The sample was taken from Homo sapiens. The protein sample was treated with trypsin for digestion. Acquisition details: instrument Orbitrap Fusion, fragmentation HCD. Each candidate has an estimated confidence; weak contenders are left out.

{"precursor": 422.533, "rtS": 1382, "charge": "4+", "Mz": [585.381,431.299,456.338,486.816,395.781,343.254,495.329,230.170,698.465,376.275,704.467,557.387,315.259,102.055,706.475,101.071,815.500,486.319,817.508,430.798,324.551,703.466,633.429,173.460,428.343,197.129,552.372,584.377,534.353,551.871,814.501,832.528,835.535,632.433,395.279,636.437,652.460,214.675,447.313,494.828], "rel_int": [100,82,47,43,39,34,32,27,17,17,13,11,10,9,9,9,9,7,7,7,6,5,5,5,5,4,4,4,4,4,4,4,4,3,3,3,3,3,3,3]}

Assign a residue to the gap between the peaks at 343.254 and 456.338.
Here the gap is 113.084, a match for leucine or isoleucine (L/I) with its residue mass of 113.084.

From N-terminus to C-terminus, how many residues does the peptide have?
Residue count: 9.

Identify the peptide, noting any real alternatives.
(tmt)-LIELQAGK(tmt)K(tmt)
Confidence: 99%

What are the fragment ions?
| m/z | ion |
|---|---|
| 101.071 | imm. Q |
| 102.055 | imm. E |
| 230.170 | intact tag |
| 315.259 | a1 |
| 343.254 | b1 |
| 376.275 | y1 |
| 395.781 | y3++ |
| 428.343 | a2 |
| 431.299 | y4++ |
| 456.338 | b2 |
| 486.816 | y5-NH3++ |
| 495.329 | y5++ |
| 551.871 | y6++ |
| 552.372 | y6++ M+1 |
| 557.387 | a3 |
| 585.381 | b3 |
| 698.465 | b4 |

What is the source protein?
Glucosidase 2 subunit beta (PRKCSH, P14314), residues 159 to 167.

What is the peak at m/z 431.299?
The ion observed at m/z 431.299 is y4++. It represents the last 4 residues (AGKK), charge 2+.

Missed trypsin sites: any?
Missed cleavage count: 1; located after K8.